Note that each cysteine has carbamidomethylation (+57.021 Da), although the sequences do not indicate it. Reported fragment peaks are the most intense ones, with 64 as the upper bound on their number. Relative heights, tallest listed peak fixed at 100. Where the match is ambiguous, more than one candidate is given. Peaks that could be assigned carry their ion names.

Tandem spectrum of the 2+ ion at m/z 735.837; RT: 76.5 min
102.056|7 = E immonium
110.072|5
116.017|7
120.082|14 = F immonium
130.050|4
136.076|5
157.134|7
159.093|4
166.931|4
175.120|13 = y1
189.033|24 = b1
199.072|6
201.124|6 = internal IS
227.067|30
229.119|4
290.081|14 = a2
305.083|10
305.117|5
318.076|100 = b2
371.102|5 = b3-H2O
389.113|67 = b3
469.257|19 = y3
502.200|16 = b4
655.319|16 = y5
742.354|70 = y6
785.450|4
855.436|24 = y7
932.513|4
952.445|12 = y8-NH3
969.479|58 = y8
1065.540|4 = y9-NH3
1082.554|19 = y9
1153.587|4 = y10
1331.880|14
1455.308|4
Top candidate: [Formyl]-CEALNISGEFFR
Probability correct: 0.90
PTMs: formylation on the N-terminus
Molecular formula: C64H95N17O21S
Theoretical neutral mass: 1469.6609 Da
Intensity explained: 81%
Cleavages seen: 9 of 11
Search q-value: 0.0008
Protein match: 60S ribosomal protein L16 (SMACR_03924, A0A8S9A469)
Position in protein: 39-50
Protein's organism: Sordaria macrospora
Precursor neutral mass: 1469.659 Da
Order not fixed by the main ion series: G8-E9

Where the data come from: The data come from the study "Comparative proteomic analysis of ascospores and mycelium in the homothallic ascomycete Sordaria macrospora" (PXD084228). Species of origin: Sordaria macrospora. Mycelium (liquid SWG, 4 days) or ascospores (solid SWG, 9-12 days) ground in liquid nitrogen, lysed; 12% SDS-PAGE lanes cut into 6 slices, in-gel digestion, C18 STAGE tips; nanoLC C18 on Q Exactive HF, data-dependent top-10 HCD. Conditions of this sample: genotype: wild type; medium: SWG medium. Protein digestion was performed with trypsin. Spectra were acquired by HCD fragmentation; the instrument was Q Exactive HF.